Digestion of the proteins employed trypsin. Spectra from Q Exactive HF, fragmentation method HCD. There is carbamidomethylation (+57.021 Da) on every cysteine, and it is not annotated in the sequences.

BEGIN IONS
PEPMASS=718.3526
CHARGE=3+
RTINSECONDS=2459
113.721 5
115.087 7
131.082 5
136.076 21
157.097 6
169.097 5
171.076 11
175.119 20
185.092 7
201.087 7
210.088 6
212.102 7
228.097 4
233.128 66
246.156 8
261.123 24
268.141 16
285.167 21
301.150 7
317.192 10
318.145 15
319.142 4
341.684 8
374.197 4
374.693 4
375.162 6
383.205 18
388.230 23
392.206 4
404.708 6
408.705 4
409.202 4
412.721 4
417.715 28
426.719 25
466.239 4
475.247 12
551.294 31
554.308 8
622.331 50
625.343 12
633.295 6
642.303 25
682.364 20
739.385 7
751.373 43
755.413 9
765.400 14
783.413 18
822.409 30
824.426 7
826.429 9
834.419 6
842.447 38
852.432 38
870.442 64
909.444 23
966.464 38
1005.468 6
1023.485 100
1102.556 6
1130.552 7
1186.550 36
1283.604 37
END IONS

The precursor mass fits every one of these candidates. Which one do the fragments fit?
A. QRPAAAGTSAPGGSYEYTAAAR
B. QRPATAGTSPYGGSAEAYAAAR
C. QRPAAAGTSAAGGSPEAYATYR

The answer is B. Matching the b and y ions to the spectrum gives 5 for A, 23 for B and 2 for C.

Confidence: good
Fragment assignments:
immonium Y 136.076
internal SP-CO 157.097
internal PA 169.097
y1 175.119
internal SP 185.092
internal AE 201.087
internal PY-CO 233.128
y2 246.156
internal PY 261.123
b2-NH3 268.141
b2 285.167
internal ATAG 301.150
y3 317.192
internal PYG 318.145
b7++ 341.684
b8-H2O++ 383.205
y4 388.230
b8++ 392.206
b9-H2O++ 426.719
b10-H2O++ 475.247
y5 551.294
b5 554.308
y6 622.331
b6 625.343
y13-H2O++ 633.295
y13++ 642.303
b7 682.364
y7 751.373
a8 755.413
b8-H2O 765.400
b8 783.413
y8 822.409
a9 842.447
b9-H2O 852.432
b9 870.442
y9 909.444
y10 966.464
y11-H2O 1005.468
y11 1023.485
b11 1130.552
y12 1186.550
y13 1283.604